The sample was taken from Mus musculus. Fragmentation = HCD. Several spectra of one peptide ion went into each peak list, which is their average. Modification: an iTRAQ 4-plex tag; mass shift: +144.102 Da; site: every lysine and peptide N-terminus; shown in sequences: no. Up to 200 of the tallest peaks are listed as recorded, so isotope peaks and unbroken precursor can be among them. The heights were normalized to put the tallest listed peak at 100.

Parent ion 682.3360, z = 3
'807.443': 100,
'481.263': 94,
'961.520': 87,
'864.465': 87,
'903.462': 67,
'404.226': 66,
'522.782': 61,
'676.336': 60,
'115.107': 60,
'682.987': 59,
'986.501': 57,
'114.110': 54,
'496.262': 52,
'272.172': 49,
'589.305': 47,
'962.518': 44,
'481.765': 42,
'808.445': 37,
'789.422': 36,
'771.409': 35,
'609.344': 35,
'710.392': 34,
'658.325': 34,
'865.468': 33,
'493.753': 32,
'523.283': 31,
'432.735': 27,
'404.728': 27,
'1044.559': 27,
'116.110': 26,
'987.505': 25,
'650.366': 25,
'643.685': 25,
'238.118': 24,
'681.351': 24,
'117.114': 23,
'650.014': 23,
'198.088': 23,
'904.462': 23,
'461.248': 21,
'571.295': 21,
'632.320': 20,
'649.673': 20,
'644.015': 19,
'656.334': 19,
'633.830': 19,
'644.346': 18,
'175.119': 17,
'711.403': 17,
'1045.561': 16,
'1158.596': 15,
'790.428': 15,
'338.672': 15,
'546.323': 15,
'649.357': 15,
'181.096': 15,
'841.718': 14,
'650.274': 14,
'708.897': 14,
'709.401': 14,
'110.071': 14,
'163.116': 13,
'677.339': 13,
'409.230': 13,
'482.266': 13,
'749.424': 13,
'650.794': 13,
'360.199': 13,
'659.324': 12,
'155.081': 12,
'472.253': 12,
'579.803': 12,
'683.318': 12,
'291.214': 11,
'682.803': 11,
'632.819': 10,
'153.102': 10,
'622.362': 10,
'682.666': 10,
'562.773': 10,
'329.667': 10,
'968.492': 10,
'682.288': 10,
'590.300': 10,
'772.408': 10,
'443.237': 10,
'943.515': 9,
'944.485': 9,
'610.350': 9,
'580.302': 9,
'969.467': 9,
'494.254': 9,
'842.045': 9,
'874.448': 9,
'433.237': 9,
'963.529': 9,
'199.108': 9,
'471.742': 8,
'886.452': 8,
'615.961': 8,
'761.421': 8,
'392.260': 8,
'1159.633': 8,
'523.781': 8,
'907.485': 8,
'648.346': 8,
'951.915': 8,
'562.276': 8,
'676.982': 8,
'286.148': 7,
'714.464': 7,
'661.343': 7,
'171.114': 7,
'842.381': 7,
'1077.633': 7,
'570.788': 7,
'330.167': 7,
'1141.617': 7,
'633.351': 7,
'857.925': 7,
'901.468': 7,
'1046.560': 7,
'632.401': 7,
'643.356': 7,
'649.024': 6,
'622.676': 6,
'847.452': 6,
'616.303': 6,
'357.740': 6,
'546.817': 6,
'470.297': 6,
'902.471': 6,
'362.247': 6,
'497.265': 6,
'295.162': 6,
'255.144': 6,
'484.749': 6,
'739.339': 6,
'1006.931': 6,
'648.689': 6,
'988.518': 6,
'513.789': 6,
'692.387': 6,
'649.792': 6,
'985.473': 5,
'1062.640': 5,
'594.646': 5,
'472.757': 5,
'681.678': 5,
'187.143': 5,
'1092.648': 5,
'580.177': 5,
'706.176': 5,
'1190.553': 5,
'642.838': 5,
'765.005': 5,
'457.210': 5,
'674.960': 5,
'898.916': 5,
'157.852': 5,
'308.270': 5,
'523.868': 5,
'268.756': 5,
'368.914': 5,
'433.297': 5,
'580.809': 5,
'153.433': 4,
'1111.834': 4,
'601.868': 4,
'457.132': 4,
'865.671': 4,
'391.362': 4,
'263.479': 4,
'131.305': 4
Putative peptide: SQTQSLNT(ph)PGPTLSHPR [secure, 99%]
Elemental formula: C80[13C]3H138N26[15N]O31P; Calculated mass: 2043.9861 Da; Cleavages seen: 15 of 16; Source protein: Vinexin (Sorbs3, Q9R1Z8); Residues whose order the peaks leave open: S1-Q2
Explained peaks:
110.071 Imm-H
114.110 tag reporter
115.107 tag reporter
116.110 tag reporter
117.114 tag reporter
155.081 internal PG
171.114 internal PT-28
175.119 y1
181.096 internal PT-18
199.108 internal PT
255.144 y2-17
272.172 y2
360.199 b2
404.226 y7(2+)
404.728 y7(2+) 13C
409.230 y3
432.735 y8(2+)
433.237 y8(2+) 13C
443.237 b3-18
461.248 b3
472.253 y9-18(2+)
472.757 y9-18(2+) 13C
481.263 y9(2+)
481.765 y9(2+) 13C
482.266 y9(2+) 13C2
496.262 y4
497.265 y4 13C
522.782 y10-98(2+)
523.283 y10-98(2+) 13C
523.781 y10-98(2+) 13C2
571.295 b4-18
579.803 y11-98(2+)
580.302 y11-98(2+) 13C
580.809 y11-98(2+) 13C2
589.305 b4
590.300 b4 13C
609.344 y5
610.350 y5 13C
648.346 a5
649.673 parent-98(3+)
650.014 parent-98(3+) 13C
658.325 b5-18
659.324 b5-18 13C
676.336 b5
677.339 b5 13C
692.387 y6-18
710.392 y6
711.403 y6 13C
761.421 a6
771.409 b6-18
772.408 b6-18 13C
789.422 b6
790.428 b6 13C
807.443 y7
808.445 y7 13C
864.465 y8
865.468 y8 13C
898.916 y16-17(2+)
903.462 b7
904.462 b7 13C
943.515 y9-18
944.485 y9-17
961.520 y9
962.518 y9 13C
963.529 y9 13C2
986.501 b8-98
987.505 b8-98 13C
988.518 b8-98 13C2
1044.559 y10-98
1045.561 y10-98 13C
1046.560 y10-98 13C2
1158.596 y11-98